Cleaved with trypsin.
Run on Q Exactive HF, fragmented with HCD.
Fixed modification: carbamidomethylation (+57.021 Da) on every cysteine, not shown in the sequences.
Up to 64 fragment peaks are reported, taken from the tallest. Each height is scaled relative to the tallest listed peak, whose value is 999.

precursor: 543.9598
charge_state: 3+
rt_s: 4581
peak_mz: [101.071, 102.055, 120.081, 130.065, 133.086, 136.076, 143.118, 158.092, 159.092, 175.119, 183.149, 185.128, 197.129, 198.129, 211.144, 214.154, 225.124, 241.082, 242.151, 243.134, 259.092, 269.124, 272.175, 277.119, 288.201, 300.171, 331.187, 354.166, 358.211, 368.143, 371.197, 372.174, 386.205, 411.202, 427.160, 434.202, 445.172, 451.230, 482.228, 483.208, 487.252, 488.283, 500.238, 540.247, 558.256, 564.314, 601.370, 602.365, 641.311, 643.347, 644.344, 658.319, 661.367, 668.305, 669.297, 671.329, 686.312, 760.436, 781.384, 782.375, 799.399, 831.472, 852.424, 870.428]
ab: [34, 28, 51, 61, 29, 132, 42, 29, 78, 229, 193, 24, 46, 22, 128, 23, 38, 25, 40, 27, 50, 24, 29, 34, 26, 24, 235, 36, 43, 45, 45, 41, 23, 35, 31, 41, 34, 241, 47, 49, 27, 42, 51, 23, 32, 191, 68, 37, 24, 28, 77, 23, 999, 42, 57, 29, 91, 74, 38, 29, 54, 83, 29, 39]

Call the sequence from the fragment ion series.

The neutral mass is 1628.858 Da for the 3+ precursor at m/z 543.9598.

y ions in order from the C-terminus, measured from water plus a proton (19.018):
y1 175.119: +156.101 = R
y3 451.230: +276.111 = a gap (could be E + F, in either order)
y4 564.314: +113.084 = L/I
y5 661.367: +97.053 = P
y6 760.436: +99.069 = V
y7 831.472: +71.036 = A
The gap from the last y ion to the whole peptide (MH+) is 798.39, which corresponds to a gap of unknown composition

With a proton (1.007) as the starting point, the b ladder from the N-terminus reads:
b2 242.151: +241.144 = a gap (could be L/I + Q, in either order)
b3 371.197: +129.046 = E
b4 500.238: +129.041 = E
b5 686.312: +186.074 = W
b6 799.399: +113.087 = L/I
b7 870.428: +71.029 = A

Result: [gap 241.144]EEWLAVPL[gap 276.111]R, incomplete where a mass is shown. L is written for L/I.

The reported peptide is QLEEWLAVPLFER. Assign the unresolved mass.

241.144 = QL (calculated 241.143)
276.111 = FE (calculated 276.111)
The peptide's calculated mass is 1628.856 Da.

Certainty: high
Fragment annotation:
- 661.367: y5
- 451.230: y3
- 331.187: y5^2+
- 175.119: y1
- 183.149: PL-CO internal
- 564.314: y4
- 211.144: PL internal
- 686.312: b5
- 831.472: y7
- 159.092: W immonium
- 644.344: y5-NH3
- 760.436: y6
- 799.399: b6
- 120.081: F immonium
- 500.238: b4
- 259.092: EE internal
- 483.208: b4-NH3
- 482.228: b4-H2O
- 197.129: VP internal
- 371.197: b3
- 358.211: PLF internal
- 668.305: b5-H2O
- 434.202: y3-NH3
- 372.174: LEE internal
- 242.151: b2
- 870.428: b7
- 225.124: b2-NH3
- 781.384: b6-H2O
- 354.166: b3-NH3
- 101.071: a1
- 445.172: EEW internal
- 277.119: FE internal
- 558.256: LEEW internal
- 427.160: EEW-H2O internal
- 782.375: b6-NH3
- 158.092: y1-NH3
- 852.424: b7-H2O
- 272.175: WL-CO internal
- 102.055: E immonium
- 487.252: PLFE internal
- 243.134: LE internal
- 241.082: EE-H2O internal
- 300.171: WL internal
- 185.128: LA internal
- 658.319: a5
- 214.154: a2